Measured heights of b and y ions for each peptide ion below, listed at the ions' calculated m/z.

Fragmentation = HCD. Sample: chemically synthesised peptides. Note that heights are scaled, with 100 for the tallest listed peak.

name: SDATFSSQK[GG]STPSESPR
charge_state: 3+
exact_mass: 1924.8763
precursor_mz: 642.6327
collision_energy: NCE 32
masses: [175.119, 203.066, 272.172, 274.103, 336.669, 359.204, 375.151, 387.193, 488.246, 522.219, 551.778, 575.278, 609.251, 615.807, 659.323, 672.331, 676.310, 702.839, 773.379, 776.374, 826.897, 860.411, 862.416, 1066.480, 1102.549, 1230.607, 1317.639, 1404.671]
heights: [1, 23, 5, 12, 21, 10, 7, 2, 6, 2, 2, 17, 1, 2, 3, 100, 2, 3, 14, 4, 2, 30, 3, 1, 8, 2, 2, 2]
assignment: ["y1", "b2", "y2", "b3", "y6²⁺", "y3", "b4", "y7²⁺", "y4", "b5", "y9²⁺", "y5", "b6", "y10²⁺", "y11²⁺", "y6", "b12²⁺", "y12²⁺", "y7", "y13²⁺", "y14²⁺", "y8", "y15²⁺", "b9", "y9", "y10", "y11", "y12"]

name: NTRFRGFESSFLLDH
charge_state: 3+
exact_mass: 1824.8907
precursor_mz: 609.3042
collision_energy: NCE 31
masses: [156.077, 216.098, 271.104, 338.188, 372.199, 384.188, 497.272, 504.754, 548.270, 591.786, 644.340, 665.320, 721.862, 727.857, 731.372, 778.404, 818.404, 835.918]
heights: [92, 1, 36, 2, 1, 7, 3, 7, 1, 6, 2, 20, 37, 1, 1, 26, 3, 100]
assignment: ["y1", "b2", "y2", "b5²⁺", "b3", "y3", "y4", "b8²⁺", "b9²⁺", "b10²⁺", "y5", "b11²⁺", "b12²⁺", "y12²⁺", "y6", "b13²⁺", "y7", "b14²⁺"]

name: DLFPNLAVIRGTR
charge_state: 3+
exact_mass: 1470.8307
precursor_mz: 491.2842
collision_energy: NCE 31
masses: [175.119, 229.118, 376.187, 386.743, 443.285, 500.307, 548.833, 622.367]
heights: [3, 15, 1, 3, 3, 10, 100, 34]
assignment: ["y1", "b2", "b3", "y7²⁺", "y8²⁺", "y9²⁺", "y10²⁺", "y11²⁺"]

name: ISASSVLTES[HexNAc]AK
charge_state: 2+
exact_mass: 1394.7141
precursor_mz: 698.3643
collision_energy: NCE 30
masses: [147.113, 201.123, 218.150, 272.160, 359.193, 446.225, 508.261, 545.293, 637.304, 658.377, 738.352, 759.425, 851.436, 888.467, 950.504, 1037.536, 1124.568, 1195.605, 1282.637]
heights: [9, 100, 8, 17, 22, 8, 9, 37, 10, 16, 33, 7, 49, 11, 17, 20, 19, 25, 17]
assignment: ["y1", "b2", "y2", "b3", "b4", "b5", "y3", "b6", "y4", "b7", "y5", "b8", "y6", "b9", "y7", "y8", "y9", "y10", "y11"]

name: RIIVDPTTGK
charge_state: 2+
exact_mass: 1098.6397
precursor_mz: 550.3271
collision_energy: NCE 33
masses: [147.113, 204.134, 305.182, 383.277, 406.230, 482.345, 503.282, 597.372, 618.309, 694.425, 795.472, 896.520, 943.546, 953.541]
heights: [8, 17, 18, 2, 3, 5, 43, 100, 1, 2, 9, 5, 1, 5]
assignment: ["y1", "y2", "y3", "b3", "y4", "b4", "y5", "b5", "y6", "b6", "b7", "b8", "y9", "b9"]

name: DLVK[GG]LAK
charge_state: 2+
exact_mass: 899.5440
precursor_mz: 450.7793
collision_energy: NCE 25
masses: [147.113, 218.150, 229.118, 328.187, 331.234, 336.724, 342.208, 393.266, 570.325, 573.372, 672.440, 683.409, 754.446]
heights: [14, 17, 53, 9, 16, 20, 2, 7, 3, 69, 100, 5, 14]
assignment: ["y1", "y2", "b2", "b3", "y3", "y5²⁺", "b5²⁺", "y6²⁺", "b4", "y4", "y5", "b5", "b6"]

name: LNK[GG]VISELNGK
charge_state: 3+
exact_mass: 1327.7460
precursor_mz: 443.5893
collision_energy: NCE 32
masses: [147.113, 204.134, 228.134, 235.640, 318.177, 431.261, 470.272, 560.304, 569.341, 647.336, 760.420, 859.488]
heights: [22, 27, 19, 9, 36, 36, 31, 21, 43, 100, 27, 8]
assignment: ["y1", "y2", "b2", "b3²⁺", "y3", "y4", "b3", "y5", "b4", "y6", "y7", "y8"]